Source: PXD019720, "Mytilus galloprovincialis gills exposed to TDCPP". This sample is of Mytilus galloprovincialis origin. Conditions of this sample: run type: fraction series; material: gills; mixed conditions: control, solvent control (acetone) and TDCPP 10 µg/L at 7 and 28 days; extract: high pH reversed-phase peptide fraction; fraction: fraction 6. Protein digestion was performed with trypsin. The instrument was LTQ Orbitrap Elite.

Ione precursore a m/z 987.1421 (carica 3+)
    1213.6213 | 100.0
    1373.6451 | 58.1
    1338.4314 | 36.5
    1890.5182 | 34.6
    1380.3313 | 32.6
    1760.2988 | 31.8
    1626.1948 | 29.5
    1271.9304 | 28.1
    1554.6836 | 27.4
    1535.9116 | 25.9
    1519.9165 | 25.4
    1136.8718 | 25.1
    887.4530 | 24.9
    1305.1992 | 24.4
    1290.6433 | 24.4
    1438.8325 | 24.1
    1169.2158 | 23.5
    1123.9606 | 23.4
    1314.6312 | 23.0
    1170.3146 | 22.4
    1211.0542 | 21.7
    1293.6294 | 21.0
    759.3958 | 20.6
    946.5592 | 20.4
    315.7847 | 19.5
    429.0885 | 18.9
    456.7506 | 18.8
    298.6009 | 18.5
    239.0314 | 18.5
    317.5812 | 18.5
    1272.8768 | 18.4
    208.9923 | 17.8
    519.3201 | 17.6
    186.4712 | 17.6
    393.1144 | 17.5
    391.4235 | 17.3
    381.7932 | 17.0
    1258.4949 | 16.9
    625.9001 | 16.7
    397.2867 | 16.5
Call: (+229.16)-QWTNQPSC(+57.02)QGAVC(+57.02)PTATQVQNAQR
Probability: 60%
Observed mass: 2958.404 Da
Fragment matches: b4 759.3958, b5 887.4530, y11 1213.6213, y12 1373.6451